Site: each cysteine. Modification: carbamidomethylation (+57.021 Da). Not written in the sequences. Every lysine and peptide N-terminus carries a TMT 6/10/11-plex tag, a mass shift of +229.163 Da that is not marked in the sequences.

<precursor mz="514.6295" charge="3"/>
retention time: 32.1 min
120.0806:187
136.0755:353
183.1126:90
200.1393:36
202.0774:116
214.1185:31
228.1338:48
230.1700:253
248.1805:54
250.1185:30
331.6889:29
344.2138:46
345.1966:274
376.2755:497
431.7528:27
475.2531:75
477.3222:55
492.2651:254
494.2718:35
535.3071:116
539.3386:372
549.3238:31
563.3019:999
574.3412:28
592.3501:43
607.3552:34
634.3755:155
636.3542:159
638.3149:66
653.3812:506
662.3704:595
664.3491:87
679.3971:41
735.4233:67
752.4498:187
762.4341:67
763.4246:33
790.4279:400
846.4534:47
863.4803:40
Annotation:
- y1+, 376.2755
- y2+, 539.3386
- y3+, 653.3812
- y4+, 752.4498
- b1+, 345.1966
- b2+, 492.2651
- b3+, 563.3019
- b4+, 662.3704
- b5+, 790.4279
- y3-NH3+, 636.3542
- y4-NH3+, 735.4233
- y5-NH3+, 863.4803
- a3+, 535.3071
- a4+, 634.3755
- a5+, 762.4341
- VQ-CO internal, 200.1393
- VN internal, 214.1185
- VQ internal, 228.1338
- Imm-F, 120.0806
- Imm-Y, 136.0755
- tag ion, 230.1700
Plausible peptides: {"N[+0.9840]FAVQVNYK": "99%"}
Modifications: deamidation on N1 | Calculated monoisotopic mass: 1540.8655 Da | Share of listed intensity explained: 85% | Backbone bonds with an ion: 8 of 8 | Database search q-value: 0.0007

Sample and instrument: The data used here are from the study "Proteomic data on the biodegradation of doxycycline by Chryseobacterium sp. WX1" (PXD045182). The sample under study is from Chryseobacterium sp. P567. Sample conditions: strain: WX1; material: cells; time: 24 h; medium: doxycycline degradation medium. Proteins were proteolysed with trypsin. Mass spectrometer Orbitrap Exploris 480, fragmentation HCD.